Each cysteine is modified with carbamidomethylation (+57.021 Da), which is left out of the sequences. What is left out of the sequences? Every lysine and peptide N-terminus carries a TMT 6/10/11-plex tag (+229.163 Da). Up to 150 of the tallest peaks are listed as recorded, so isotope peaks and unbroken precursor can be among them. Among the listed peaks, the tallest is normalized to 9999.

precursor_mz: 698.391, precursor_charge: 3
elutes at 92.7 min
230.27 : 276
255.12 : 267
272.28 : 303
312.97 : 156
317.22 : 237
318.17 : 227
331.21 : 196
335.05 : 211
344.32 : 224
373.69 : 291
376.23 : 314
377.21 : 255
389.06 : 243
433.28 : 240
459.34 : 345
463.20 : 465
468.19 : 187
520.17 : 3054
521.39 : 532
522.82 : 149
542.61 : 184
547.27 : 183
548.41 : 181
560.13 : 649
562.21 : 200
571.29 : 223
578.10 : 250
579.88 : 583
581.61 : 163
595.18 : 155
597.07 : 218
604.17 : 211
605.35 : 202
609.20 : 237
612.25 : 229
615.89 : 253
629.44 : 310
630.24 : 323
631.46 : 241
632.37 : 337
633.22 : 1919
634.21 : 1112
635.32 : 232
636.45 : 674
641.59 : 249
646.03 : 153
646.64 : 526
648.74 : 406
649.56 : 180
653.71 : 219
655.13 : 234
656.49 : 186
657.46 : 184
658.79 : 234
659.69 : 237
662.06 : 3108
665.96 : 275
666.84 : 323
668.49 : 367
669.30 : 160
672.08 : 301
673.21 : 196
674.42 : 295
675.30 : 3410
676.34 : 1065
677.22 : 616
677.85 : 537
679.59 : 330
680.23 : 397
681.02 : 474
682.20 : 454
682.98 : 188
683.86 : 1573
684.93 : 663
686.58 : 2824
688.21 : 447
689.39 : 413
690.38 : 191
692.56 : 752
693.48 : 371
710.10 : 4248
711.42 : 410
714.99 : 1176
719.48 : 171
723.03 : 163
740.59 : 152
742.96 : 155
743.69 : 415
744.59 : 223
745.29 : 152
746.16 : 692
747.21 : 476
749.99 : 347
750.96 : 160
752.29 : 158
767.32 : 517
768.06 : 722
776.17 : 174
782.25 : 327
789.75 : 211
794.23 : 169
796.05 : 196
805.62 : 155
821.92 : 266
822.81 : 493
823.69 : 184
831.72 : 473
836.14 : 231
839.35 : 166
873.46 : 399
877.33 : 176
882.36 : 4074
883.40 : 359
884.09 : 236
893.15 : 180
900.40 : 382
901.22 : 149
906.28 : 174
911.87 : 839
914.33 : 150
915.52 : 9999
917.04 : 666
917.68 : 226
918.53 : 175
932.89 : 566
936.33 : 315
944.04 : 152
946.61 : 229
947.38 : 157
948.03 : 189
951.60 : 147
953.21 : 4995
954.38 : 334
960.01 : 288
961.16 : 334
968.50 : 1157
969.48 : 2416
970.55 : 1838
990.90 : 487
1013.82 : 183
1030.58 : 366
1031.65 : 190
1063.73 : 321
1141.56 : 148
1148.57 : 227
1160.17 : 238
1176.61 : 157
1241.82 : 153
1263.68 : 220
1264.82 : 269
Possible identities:
  TTQN[+0.9840]FLQLCQKPR (fairly high)
PTMs: deamidation on N4
Explained intensity: 17%
Cleavages seen: 5 of 12
Order taken from the database: T2-Q3, F5-Q7, L8-K11, P12-R13
Assigned peaks:
- 560.13: b3
- 675.30: b4
- 676.34: b4 iso1
- 710.10: y9^2+
- 882.36: y12^2+
- 911.87: b11^2+
- 1030.58: y6
- 1031.65: y6 iso1

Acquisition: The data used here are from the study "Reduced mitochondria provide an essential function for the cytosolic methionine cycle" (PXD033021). The sample is from Paratrimastix pyriformis. The sample: material: cells; tmt channels: differential centrifugation subcellular fractions (LOPIT). Digested with trypsin. Recorded with CID fragmentation (instrument: Orbitrap Fusion). MS2 resolution: low (0.5 m/z tolerance).